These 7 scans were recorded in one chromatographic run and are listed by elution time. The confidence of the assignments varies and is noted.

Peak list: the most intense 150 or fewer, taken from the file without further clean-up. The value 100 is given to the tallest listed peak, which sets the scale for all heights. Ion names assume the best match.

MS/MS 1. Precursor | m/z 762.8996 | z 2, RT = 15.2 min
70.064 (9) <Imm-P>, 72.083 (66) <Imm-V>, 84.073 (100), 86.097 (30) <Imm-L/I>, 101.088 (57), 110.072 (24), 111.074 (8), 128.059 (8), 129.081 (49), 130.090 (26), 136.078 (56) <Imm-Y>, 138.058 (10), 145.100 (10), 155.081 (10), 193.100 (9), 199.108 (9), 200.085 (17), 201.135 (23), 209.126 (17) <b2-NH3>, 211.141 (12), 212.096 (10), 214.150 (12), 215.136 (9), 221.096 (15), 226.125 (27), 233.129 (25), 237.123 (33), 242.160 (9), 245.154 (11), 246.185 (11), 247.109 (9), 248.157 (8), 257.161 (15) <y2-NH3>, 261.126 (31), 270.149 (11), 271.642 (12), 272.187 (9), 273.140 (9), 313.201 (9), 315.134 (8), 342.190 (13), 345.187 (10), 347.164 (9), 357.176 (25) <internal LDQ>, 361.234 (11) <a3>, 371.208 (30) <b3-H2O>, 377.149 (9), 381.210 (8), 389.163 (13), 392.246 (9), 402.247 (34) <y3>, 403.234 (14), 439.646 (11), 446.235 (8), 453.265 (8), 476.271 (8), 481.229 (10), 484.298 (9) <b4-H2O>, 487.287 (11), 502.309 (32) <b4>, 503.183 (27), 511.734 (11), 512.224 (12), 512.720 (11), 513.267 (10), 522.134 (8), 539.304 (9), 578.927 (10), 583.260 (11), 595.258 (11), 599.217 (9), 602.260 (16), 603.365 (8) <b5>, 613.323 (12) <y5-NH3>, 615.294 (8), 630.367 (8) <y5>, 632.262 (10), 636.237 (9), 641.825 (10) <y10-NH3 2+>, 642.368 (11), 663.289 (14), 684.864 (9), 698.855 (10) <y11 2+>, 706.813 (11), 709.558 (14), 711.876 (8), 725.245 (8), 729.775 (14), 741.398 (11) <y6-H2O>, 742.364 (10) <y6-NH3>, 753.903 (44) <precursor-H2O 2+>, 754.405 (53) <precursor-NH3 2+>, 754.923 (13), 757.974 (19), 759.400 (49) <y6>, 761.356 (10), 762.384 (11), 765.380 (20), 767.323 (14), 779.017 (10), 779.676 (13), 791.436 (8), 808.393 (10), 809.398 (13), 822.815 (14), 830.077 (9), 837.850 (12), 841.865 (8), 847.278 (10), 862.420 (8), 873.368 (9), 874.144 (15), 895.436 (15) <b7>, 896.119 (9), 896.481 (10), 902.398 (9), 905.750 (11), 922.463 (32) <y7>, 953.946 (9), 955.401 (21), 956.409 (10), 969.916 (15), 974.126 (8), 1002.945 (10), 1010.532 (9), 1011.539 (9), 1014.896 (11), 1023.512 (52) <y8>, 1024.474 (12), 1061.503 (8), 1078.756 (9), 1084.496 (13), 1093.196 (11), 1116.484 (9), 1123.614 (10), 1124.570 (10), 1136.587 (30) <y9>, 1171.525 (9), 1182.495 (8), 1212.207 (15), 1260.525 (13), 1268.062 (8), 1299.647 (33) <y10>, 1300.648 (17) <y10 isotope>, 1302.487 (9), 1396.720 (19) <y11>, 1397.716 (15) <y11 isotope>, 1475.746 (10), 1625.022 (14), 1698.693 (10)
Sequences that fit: {"KPYLTYELDQVR": "highly likely"}

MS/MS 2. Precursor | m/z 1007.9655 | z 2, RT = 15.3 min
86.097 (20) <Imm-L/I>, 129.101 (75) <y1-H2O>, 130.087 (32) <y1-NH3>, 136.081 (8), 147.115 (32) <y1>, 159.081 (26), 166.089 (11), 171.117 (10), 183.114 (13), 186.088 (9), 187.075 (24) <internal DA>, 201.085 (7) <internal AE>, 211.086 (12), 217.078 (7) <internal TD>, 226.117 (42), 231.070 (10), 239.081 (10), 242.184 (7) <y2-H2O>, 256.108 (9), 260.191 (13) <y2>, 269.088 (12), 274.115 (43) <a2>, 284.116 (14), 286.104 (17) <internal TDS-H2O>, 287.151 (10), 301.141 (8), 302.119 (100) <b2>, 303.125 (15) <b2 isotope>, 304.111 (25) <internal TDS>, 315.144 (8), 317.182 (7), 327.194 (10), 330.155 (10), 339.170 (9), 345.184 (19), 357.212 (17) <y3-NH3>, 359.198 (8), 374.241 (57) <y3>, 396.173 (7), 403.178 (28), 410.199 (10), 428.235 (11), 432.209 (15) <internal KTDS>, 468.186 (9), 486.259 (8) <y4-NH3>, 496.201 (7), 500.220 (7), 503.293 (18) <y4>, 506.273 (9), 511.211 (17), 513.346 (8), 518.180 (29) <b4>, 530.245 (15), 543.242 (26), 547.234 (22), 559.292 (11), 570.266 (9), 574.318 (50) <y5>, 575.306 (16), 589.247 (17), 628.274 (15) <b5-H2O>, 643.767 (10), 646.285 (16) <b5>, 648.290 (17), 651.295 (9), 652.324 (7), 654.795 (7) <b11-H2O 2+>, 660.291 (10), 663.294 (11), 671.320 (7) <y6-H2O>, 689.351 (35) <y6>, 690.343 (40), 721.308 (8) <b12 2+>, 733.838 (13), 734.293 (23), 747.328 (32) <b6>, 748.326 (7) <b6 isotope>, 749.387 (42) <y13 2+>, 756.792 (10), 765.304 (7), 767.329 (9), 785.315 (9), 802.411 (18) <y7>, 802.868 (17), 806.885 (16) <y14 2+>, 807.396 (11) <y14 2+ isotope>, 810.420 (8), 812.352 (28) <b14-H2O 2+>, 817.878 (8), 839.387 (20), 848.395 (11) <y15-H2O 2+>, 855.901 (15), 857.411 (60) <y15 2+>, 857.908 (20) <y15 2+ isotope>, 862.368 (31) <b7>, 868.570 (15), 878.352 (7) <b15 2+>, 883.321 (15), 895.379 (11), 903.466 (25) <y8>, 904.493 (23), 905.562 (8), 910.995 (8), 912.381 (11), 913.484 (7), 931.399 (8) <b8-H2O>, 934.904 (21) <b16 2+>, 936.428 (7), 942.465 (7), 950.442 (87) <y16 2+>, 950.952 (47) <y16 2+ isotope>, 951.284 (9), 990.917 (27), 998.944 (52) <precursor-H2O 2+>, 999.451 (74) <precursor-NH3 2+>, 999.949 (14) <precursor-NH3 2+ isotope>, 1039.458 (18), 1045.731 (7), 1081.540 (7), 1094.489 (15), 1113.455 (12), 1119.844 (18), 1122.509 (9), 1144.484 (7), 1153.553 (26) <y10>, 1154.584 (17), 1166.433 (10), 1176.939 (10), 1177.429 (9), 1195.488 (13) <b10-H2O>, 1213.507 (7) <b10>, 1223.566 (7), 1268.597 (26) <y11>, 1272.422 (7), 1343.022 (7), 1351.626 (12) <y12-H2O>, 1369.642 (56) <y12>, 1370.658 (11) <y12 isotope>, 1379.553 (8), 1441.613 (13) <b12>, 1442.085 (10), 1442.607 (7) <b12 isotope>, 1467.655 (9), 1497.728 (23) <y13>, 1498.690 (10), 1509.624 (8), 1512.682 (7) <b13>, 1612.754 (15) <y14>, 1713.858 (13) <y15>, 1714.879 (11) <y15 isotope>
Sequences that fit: {"DWTDKTDSYTIDAENIK": "almost certain"}

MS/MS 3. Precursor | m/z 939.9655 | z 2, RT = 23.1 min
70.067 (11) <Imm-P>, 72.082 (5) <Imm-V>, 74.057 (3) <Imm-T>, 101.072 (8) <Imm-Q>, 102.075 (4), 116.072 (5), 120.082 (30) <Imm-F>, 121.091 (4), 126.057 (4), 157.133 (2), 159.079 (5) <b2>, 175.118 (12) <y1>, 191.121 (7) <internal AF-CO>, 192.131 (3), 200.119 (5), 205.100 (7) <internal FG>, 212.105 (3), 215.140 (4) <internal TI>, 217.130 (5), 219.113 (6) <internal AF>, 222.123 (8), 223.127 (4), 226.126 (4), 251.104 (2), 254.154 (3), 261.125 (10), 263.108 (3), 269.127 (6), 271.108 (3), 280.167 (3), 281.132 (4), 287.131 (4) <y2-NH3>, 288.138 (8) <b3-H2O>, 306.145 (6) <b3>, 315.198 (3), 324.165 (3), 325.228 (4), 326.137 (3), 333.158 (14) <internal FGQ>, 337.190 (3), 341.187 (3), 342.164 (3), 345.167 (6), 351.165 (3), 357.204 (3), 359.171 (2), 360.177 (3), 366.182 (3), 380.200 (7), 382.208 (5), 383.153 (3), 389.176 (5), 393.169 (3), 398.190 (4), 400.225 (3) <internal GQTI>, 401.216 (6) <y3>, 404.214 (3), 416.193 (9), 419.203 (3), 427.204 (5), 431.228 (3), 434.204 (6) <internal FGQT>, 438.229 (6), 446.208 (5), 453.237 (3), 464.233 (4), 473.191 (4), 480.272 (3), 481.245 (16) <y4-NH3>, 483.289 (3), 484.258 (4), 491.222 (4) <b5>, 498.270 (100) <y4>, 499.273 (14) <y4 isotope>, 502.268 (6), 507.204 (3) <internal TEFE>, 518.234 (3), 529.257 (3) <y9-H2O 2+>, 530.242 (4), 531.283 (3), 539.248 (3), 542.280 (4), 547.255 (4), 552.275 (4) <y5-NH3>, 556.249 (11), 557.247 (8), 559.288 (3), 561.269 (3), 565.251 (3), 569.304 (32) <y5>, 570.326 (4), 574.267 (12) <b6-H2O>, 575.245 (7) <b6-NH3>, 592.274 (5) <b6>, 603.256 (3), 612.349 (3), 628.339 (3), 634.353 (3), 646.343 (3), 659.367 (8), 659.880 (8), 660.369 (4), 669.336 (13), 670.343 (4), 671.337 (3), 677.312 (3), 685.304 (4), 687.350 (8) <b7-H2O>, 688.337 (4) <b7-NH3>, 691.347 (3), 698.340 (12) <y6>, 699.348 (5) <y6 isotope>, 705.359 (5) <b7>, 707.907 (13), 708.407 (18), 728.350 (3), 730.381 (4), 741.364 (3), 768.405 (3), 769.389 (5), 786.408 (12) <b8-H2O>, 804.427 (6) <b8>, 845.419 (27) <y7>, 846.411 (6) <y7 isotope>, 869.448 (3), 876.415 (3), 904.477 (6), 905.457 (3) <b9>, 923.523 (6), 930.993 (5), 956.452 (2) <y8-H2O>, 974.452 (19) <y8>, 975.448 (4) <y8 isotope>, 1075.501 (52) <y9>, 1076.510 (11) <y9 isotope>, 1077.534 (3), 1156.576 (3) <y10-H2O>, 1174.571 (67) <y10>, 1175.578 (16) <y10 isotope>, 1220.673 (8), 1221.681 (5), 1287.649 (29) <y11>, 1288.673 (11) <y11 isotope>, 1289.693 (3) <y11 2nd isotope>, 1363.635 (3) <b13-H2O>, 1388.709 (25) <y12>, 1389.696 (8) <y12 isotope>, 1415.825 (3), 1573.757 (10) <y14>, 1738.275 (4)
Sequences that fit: {"SAFGQTIVTEFEAPPER": "almost certain"}

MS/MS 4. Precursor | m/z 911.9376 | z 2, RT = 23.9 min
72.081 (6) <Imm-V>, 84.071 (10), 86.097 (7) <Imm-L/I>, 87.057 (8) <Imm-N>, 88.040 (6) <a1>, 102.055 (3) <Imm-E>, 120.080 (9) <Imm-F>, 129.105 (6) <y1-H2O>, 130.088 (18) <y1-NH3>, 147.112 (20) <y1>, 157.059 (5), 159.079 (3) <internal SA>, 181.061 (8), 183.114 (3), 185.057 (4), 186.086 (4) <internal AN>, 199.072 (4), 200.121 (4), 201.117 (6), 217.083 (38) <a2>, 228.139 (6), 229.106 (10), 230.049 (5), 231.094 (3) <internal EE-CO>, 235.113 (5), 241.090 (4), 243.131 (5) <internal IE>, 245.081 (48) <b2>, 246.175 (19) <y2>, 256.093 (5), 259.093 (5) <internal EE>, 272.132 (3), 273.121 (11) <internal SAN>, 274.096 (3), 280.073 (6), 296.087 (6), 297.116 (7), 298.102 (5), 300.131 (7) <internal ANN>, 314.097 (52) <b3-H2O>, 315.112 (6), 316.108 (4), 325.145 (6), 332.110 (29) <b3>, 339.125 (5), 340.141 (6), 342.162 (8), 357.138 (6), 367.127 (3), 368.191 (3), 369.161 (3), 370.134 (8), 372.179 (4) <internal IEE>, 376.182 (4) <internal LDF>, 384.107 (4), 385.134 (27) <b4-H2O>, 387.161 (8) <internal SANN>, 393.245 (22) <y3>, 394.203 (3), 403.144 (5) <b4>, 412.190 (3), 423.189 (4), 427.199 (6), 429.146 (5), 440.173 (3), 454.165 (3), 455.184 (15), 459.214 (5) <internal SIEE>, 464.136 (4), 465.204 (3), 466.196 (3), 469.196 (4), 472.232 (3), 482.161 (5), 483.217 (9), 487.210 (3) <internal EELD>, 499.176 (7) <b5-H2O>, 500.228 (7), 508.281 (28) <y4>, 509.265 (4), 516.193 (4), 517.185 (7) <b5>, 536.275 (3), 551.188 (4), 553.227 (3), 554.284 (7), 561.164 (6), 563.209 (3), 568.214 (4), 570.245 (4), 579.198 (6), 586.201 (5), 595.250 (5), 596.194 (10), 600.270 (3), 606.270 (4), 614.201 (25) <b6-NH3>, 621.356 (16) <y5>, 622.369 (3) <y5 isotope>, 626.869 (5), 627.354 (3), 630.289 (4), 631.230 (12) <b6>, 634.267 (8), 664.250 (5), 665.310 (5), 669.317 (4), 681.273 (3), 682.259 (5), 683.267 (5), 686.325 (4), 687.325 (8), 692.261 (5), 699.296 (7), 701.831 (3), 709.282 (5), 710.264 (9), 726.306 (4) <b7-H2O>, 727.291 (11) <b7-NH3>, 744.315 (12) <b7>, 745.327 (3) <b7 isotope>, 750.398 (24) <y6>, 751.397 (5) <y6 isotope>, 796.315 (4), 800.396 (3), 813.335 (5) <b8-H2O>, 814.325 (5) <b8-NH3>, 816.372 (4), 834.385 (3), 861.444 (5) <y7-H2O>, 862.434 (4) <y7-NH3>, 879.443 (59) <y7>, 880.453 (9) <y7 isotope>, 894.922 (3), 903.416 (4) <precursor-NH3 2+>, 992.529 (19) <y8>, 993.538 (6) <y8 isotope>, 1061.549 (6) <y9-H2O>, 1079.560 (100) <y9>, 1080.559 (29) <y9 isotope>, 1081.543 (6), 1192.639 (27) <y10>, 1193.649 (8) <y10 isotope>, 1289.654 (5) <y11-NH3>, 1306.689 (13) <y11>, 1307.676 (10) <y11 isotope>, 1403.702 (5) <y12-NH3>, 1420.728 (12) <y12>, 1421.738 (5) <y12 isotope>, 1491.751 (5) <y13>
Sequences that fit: {"DESANNLSIEELDFVK": "almost certain"}

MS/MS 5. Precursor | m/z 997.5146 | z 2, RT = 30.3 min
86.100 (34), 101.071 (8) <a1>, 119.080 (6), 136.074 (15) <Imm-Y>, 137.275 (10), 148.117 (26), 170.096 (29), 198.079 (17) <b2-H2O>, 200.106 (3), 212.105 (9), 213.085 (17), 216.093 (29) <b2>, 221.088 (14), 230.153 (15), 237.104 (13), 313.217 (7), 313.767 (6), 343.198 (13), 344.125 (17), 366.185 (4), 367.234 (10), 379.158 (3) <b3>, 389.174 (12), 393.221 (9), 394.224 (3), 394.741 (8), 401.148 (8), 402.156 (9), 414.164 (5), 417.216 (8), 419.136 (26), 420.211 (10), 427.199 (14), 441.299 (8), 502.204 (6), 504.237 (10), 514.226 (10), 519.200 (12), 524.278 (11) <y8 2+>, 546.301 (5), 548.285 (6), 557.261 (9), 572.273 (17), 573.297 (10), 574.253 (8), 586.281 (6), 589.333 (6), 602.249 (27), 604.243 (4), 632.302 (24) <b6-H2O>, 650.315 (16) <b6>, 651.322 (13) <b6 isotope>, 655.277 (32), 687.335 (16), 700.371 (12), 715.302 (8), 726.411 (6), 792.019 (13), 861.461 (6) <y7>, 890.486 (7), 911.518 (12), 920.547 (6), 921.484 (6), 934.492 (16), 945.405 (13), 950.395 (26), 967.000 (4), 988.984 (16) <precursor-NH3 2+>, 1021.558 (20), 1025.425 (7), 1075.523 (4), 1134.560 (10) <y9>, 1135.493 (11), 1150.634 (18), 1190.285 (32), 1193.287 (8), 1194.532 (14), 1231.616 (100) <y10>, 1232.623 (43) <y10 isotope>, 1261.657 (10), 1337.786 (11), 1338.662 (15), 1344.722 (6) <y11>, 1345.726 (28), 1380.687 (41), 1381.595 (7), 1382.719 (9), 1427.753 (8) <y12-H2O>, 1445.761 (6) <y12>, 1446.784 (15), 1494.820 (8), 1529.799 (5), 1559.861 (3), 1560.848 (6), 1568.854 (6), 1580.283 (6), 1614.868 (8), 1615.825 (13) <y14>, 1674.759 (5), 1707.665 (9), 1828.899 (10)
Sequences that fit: {"QSYGLTLPSWTNNIFPR": "almost certain"}

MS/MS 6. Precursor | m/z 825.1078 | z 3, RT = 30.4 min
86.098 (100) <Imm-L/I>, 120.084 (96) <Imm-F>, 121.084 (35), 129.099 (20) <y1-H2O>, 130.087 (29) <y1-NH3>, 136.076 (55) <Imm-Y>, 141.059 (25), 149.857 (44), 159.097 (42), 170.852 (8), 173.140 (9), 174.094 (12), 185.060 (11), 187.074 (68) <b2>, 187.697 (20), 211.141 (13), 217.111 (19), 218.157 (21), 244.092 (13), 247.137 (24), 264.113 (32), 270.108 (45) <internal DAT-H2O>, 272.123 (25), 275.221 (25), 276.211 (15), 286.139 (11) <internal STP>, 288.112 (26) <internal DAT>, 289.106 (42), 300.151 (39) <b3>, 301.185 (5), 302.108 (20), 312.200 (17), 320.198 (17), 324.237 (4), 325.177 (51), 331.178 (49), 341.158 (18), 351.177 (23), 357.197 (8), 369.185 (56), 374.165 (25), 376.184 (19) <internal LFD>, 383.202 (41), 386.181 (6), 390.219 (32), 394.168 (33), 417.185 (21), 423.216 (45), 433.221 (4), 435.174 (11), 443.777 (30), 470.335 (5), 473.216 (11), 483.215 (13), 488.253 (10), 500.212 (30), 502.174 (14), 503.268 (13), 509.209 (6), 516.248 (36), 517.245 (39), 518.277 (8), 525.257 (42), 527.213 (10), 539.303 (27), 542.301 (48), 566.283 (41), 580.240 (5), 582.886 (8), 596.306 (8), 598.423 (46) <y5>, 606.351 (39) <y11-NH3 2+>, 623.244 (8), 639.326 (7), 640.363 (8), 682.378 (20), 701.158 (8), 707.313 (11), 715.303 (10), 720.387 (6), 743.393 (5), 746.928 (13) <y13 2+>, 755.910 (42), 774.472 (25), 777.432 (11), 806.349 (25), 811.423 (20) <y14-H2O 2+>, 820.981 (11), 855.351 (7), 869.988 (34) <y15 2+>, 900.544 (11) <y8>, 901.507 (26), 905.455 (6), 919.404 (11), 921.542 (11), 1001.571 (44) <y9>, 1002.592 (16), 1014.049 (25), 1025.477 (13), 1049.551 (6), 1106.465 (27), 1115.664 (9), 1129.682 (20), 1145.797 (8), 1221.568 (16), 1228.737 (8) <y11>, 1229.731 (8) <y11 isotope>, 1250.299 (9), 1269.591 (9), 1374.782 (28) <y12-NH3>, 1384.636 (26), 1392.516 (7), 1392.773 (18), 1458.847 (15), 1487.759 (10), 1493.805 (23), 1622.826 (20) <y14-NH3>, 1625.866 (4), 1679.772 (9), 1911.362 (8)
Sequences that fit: {"GELFDATVFTYNITNSTPLLKK isolated at M+1": "about even", "GELFDATVFTYNITN[Deamidated]STPLLKK": "less likely", "GELFDATVFTYN[Deamidated]ITNSTPLLKK": "less likely"}

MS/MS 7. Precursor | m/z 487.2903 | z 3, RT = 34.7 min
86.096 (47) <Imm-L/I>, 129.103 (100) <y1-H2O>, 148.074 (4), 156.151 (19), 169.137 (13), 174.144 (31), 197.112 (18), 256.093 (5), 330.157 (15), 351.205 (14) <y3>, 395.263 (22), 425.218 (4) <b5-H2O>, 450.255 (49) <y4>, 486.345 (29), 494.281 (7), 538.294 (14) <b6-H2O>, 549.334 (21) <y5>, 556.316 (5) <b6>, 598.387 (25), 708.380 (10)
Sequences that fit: {"LGANSLLELVVFGK": "highly likely"}

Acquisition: The sample derives from Apis mellifera. Digestion: trypsin.